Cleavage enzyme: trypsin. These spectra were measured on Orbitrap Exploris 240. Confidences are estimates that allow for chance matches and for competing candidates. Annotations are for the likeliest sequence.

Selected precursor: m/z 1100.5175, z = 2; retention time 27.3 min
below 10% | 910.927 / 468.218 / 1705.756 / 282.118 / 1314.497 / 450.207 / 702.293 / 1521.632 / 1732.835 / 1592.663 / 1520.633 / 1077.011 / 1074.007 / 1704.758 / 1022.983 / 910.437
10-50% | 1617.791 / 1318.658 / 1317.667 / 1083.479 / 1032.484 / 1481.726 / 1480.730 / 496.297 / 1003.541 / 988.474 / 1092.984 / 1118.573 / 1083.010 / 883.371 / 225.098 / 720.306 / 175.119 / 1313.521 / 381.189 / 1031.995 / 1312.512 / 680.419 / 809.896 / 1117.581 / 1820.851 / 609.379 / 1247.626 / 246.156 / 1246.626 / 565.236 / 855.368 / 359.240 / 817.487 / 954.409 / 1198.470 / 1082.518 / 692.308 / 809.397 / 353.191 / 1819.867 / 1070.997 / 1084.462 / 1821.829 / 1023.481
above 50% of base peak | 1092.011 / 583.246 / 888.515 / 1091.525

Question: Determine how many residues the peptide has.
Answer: 20 residues long.

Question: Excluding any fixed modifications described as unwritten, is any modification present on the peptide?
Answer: Nope.

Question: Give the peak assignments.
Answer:
m/z 175.119: y1+ +R
m/z 246.156: y2+ +A
m/z 359.240: y3+ +L
m/z 496.297: y4+ +H
m/z 609.379: y5+ +L
m/z 680.419: y6+ +A
m/z 817.487: y7+ +H
m/z 888.515: y8+ +A
m/z 1003.541: y9+ +D
m/z 1117.581: y10+ +N
m/z 1246.626: y11+ +E
m/z 1317.667: y12+ +A
m/z 1480.730: y13+ +Y
m/z 1617.791: y14+ +H
m/z 809.397: y14++
m/z 1732.835: y15+ +D
m/z 1819.867: y16+ +S
m/z 910.437: y16++
m/z 988.474: y18++ +GV
m/z 1031.995: y19++ +S
m/z 225.098: b2+ +HS
m/z 282.118: b3+ +G
m/z 381.189: b4+ +V
m/z 468.218: b5+ +S
m/z 583.246: b6+ +D
m/z 720.306: b7+ +H
m/z 883.371: b8+ +Y
m/z 954.409: b9+ +A
m/z 1312.512: b12+ +END
m/z 1520.633: b14+ +AH
m/z 1704.758: b16+ +AL
m/z 1022.983: y19-H2O++
m/z 1023.481: y19-NH3++
m/z 450.207: b5-H2O+
m/z 565.236: b6-H2O+
m/z 702.293: b7-H2O+
m/z 353.191: a4+
m/z 692.308: a7+
m/z 1091.525: prec-H2O++
m/z 1092.011: prec-NH3++
m/z 809.896: y14++ iso1
m/z 1247.626: y11+ iso1
m/z 1313.521: b12+ iso1
m/z 1481.726: y13+ iso1
m/z 1521.632: b14+ iso1
m/z 1705.756: b16+ iso1

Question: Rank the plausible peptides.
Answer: HSGVSDHYAENDAHALHLAR
Confidence: 99%
Competing matches: none close

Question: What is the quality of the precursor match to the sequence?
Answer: The m/z should be 1100.5176 in theory, so the error is -0.1 ppm.